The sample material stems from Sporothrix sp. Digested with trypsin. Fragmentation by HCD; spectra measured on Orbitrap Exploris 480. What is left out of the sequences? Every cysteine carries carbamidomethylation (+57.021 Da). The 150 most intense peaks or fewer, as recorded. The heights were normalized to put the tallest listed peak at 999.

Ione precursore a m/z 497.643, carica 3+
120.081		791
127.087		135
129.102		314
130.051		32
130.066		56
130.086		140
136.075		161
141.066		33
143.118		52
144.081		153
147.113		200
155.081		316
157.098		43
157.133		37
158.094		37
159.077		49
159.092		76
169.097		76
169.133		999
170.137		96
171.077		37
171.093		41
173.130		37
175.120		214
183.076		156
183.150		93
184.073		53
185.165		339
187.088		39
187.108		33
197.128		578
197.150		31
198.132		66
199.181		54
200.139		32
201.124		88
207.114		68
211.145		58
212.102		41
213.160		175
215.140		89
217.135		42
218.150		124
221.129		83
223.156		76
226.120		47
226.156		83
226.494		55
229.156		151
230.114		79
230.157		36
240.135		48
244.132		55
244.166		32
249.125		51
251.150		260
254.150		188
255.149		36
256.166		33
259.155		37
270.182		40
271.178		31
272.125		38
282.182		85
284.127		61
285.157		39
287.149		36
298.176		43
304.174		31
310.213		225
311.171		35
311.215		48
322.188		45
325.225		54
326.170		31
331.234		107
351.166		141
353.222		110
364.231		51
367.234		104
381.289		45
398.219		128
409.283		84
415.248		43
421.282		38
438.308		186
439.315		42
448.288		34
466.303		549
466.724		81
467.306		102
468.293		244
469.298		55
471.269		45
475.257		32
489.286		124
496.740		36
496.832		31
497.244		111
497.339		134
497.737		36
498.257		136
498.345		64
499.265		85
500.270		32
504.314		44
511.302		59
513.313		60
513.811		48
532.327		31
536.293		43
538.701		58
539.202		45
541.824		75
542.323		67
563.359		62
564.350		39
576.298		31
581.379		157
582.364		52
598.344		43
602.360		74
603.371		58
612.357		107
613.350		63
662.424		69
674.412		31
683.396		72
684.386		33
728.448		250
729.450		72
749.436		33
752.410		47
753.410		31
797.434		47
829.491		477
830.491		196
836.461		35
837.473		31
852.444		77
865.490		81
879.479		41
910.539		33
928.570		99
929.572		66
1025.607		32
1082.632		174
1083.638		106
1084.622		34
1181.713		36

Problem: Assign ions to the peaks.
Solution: a2+ (169.133), Imm-F (120.081), b2+ (197.128), b5+ (466.303), y7+ (829.491), int VL-CO (185.165), int GP (155.081), y1-H2O+ (129.102), int LH (251.150), y6+ (728.448), y4+ (468.293), b3+ (310.213), y1+ (147.113), y7+ M+1 (830.491), int VGP (254.150), a5+ (438.308), int VL (213.160), y10+ (1082.632), y5+ (581.379), y1-NH3+ (130.086), int GP-CO (127.087), int FLH (398.219), y2+ (218.150), y3+ (331.234), y10+ M+1 (1083.638), int LVGP (367.234), b5+ M+1 (467.306), y8+ (928.570), a2+ M+1 (170.137), y2-NH3+ (201.124), int TFLH (499.265), b4+ (409.283), int TF-CO (221.129), int LH-CO (223.156), y10++ (541.824), y6+ M+1 (729.450), b7+ (662.424), y10++ M+1 (542.323), y8+ M+1 (929.572), b2+ M+1 (198.132), b6+ (563.359), y9++ (513.313), int FLHL (511.302), y4+ M+1 (469.298), int TF (249.125), y9++ M+1 (513.811), b3+ M+1 (311.215), int HLA (322.188), a4+ (381.289), y9-H2O++ (504.314), int VG (157.098), int PVT (298.176), y7++ (415.248), a5+ M+1 (439.315), int LVG (270.182), y5-NH3+ (564.350), y11+ (1181.713), b5-H2O+ (448.288), b9+ (910.539), y9+ (1025.607), y2-H2O+ (200.139), int TFLH M+1 (500.270)

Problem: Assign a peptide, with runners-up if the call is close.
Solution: PVLVGPVTFLHLAK (0.99)

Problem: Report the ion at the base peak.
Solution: That's a2+ at m/z 169.133, in other words the first 2 residues (PV), charge 1+, minus CO.

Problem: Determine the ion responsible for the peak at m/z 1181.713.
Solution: Assignment for m/z 1181.713: y11+, i.e. the last 11 residues (VGPVTFLHLAK), charge 1+.

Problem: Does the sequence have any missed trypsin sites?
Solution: None.